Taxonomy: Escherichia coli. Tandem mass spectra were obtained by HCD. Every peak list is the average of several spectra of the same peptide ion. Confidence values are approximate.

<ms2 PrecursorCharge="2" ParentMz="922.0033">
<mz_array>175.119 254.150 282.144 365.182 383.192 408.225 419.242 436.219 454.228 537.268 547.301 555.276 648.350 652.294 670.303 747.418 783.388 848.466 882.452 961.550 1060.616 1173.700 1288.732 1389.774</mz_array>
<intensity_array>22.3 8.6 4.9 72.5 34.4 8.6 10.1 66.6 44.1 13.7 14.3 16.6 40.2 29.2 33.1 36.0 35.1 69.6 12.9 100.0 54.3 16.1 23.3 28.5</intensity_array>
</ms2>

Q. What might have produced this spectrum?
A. E[-18.0106]GITATDLVLTVTQMLR
Chance of being right: 0.99
Alternatives: none close

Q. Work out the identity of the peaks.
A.
  961.55 y8+
  365.18 b4-H2O+
  848.47 y7+
  436.22 b5-H2O+
  1060.62 y9+
  454.23 b5+
  648.35 y5+
  747.42 y6+
  783.39 b8+
  383.19 b4+
  670.30 b7+
  652.29 b7-H2O+
  1389.77 y12+
  1288.73 y11+
  175.12 y1+
  555.28 b6+
  1173.70 y10+
  547.30 y4+
  537.27 b6-H2O+
  882.45 b9+
  419.24 y3+
  254.15 a3+
  282.14 b3+

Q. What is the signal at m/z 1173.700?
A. m/z 1173.700: y10+, the last 10 residues (LVLTVTQMLR), charge 1+.

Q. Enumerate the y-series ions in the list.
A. y1, y3, y4, y5, y6, y7, y8, y9, y10, y11 and y12.

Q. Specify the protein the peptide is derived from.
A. Aconitate hydratase A (acnA, P25516), residues 260 to 276.

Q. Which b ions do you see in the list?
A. b3, b4, b5, b6, b7, b8 and b9.